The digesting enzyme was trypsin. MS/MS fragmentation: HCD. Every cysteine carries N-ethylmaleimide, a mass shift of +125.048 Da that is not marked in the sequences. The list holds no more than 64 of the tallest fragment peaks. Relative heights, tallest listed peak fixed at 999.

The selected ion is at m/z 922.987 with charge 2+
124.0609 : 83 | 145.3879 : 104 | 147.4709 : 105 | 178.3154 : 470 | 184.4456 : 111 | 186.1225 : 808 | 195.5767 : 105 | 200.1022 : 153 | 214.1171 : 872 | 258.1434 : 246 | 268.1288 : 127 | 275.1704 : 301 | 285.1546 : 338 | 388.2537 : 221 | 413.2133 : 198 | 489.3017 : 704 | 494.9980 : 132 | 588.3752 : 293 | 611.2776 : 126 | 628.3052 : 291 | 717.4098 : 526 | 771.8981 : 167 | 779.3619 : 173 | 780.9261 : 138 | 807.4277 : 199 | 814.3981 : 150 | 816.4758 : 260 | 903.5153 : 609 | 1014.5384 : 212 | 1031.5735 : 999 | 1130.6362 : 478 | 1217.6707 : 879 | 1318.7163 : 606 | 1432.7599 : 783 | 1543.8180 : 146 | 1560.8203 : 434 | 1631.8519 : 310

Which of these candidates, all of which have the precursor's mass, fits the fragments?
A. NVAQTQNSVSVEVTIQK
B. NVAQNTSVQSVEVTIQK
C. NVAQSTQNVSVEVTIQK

Choice B (NVAQNTSVQSVEVTIQK). The counts of b and y ions that match are 14 for A, 19 for B and 14 for C.

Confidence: confident, 99%
Interpreted peaks: 186.1225 a2, 200.1022 internal-AQ, 214.1171 b2, 258.1434 y2-NH3, 268.1288 b3-NH3, 275.1704 y2, 285.1546 b3, 388.2537 y3, 413.2133 b4, 489.3017 y4, 588.3752 y5, 611.2776 b6-NH3, 628.3052 b6, 717.4098 y6, 771.8981 y14-H2O^2, 807.4277 y15-H2O^2, 814.3981 b8, 816.4758 y7, 903.5153 y8, 1014.5384 y9-NH3, 1031.5735 y9, 1130.6362 y10, 1217.6707 y11, 1318.7163 y12, 1432.7599 y13, 1560.8203 y14, 1631.8519 y15